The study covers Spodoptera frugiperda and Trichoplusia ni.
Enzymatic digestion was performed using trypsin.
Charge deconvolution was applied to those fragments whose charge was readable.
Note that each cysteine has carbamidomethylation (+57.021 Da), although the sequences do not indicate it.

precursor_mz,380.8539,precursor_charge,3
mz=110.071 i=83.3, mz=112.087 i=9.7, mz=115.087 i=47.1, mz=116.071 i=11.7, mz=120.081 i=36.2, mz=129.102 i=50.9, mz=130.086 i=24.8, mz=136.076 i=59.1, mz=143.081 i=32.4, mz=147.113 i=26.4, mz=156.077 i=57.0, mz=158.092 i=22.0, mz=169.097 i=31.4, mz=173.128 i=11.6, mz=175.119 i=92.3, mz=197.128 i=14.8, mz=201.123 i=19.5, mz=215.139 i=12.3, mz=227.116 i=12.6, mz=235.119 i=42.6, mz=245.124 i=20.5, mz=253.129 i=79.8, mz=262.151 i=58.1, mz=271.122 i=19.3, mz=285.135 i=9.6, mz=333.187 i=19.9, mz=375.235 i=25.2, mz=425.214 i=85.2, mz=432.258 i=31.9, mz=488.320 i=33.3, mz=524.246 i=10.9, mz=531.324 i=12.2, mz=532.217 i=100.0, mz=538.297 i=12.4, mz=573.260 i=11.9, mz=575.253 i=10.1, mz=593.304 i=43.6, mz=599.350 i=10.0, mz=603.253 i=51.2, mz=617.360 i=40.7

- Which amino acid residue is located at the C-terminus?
  Residue: arginine (R).

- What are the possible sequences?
  MREDALYSR
Confidence: 0.99

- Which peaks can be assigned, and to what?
  532.217 [b4] | 175.119 [y1] | 425.214 [y3] | 136.076 [imm. Y] | 262.151 [y2] | 603.253 [b5] | 158.092 [y1-17] | 245.124 [y2-17] | 271.122 [b2-17] | 538.297 [y4] | 112.087 [imm. R-17]